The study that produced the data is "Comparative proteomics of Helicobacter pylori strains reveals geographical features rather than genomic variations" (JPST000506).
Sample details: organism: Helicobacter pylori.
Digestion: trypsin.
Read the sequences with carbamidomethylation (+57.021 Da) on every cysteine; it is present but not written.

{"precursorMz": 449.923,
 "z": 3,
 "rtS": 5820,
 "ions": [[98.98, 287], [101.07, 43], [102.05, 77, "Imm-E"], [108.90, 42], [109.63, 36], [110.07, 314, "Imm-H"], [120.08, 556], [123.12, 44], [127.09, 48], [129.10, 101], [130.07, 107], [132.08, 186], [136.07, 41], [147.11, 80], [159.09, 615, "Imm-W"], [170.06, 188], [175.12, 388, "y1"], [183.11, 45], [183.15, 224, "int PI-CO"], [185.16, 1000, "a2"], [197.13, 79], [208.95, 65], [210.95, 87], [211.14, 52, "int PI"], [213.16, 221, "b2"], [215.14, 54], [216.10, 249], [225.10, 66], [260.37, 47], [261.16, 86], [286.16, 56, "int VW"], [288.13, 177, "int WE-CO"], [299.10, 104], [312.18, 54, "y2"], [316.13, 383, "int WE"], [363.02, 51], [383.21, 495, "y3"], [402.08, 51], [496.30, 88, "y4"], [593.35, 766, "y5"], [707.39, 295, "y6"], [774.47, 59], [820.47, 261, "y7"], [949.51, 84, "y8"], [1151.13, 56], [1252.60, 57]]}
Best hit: LVWELNPIAHR
Certainty: confident
Share of listed intensity explained: 66%
Backbone bonds with an ion: 9 of 10
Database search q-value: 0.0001